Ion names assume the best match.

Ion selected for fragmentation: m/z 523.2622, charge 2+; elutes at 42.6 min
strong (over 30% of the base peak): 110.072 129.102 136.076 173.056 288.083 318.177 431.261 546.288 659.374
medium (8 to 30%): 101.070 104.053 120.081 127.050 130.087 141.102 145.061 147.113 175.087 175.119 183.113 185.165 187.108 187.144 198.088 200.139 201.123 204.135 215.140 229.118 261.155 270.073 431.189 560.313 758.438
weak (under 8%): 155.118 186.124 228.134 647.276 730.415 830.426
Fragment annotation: y(1)-H2O+ (129.102), y(1)-NH3+ (130.087), a(2)+ (145.061), y(1)+ (147.113), b(2)+ (173.056), y(2)-H2O+ (186.124), y(2)-NH3+ (187.108), int(LD-CO) (201.123), y(2)+ (204.135), int(LGG) (228.134), int(LD) (229.118), y(3)+ (261.155), b(3)-H2O+ (270.073), b(3)+ (288.083), y(4)+ (318.177), y(5)+ (431.261), y(6)+ (546.288), y(7)+ (659.374), y(8)+ (758.438)
Peptide call: DGDVLDLGGGK, 99%
Molecular formula: C43H72N12O18; Calculated monoisotopic mass: 1044.5088 Da; Share of listed intensity explained: 66%; From protein: Metallo-beta-lactamase (TPE_1223, S5ZZK3); Protein positions: 129-139; Residues the ladder does not order: D1-G2

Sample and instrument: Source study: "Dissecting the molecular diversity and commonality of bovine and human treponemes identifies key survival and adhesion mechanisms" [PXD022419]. The sample: organism: Treponema pedis; material: cell pellet. The proteins underwent trypsin digestion. The spectra were recorded on Q Exactive.